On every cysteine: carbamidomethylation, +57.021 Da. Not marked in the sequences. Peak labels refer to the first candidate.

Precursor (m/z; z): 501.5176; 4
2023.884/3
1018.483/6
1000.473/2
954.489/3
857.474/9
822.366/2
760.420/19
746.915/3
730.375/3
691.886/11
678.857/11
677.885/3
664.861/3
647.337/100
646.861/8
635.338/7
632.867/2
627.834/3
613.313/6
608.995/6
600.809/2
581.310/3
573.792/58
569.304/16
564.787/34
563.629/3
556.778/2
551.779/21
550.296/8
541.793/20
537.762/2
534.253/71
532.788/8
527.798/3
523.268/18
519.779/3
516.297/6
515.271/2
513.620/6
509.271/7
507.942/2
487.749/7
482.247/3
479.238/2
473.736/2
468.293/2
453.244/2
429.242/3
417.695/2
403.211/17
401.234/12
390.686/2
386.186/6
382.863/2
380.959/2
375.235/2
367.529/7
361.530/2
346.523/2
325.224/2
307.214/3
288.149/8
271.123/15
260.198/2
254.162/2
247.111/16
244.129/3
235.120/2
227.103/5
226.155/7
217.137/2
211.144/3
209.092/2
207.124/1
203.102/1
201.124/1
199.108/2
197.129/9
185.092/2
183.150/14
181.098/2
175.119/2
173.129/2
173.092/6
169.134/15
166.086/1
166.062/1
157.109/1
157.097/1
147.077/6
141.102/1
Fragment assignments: {"247.111": "y2", "403.211": "y3", "534.253": "y4", "647.337": "y5", "760.420": "y6", "857.474": "y7", "429.242": "y7++", "226.155": "b2", "325.224": "b3", "487.749": "b8++", "523.268": "b9++", "573.792": "b10++", "382.863": "b10+++", "678.857": "b12++", "386.186": "y3-NH3", "307.214": "b3-H2O", "479.238": "b8-NH3++", "564.787": "b10-H2O++", "613.313": "b11-H2O++", "169.134": "internal-PV-CO", "173.092": "internal-AT", "181.098": "internal-TP-H2O", "183.150": "internal-PL-CO", "197.129": "internal-PV", "199.108": "internal-TP", "211.144": "internal-PL", "254.162": "internal-RP", "288.149": "internal-MR", "401.234": "internal-LMR"}
Top candidate: KPVSQMRM(+15.99)ATPLLMRPM, about even, 50%; KPVSQM(+15.99)RMATPLLMRPM, about even, 45%
Too few site-determining ions to place the modification firmly.
Source protein: H-2 class II histocompatibility antigen gamma chain (Cd74, P04441)
Protein's organism: Mus musculus
Measured neutral mass: 2002.041 Da

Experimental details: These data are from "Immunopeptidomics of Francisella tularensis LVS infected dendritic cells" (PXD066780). The study identifies MHC class II peptides from Francisella tularensis presented by mouse bone marrow-derived dendritic cells infected with the LVS strain or its dsbA deletion mutant, with lipopolysaccharide-stimulated uninfected cells as controls. It also compares the proteomes of in vitro cultured LVS and LVS dsbA mutant bacteria by label-free quantitation. No protease digestion was performed before the peptides were measured. The spectra were recorded on Q Exactive.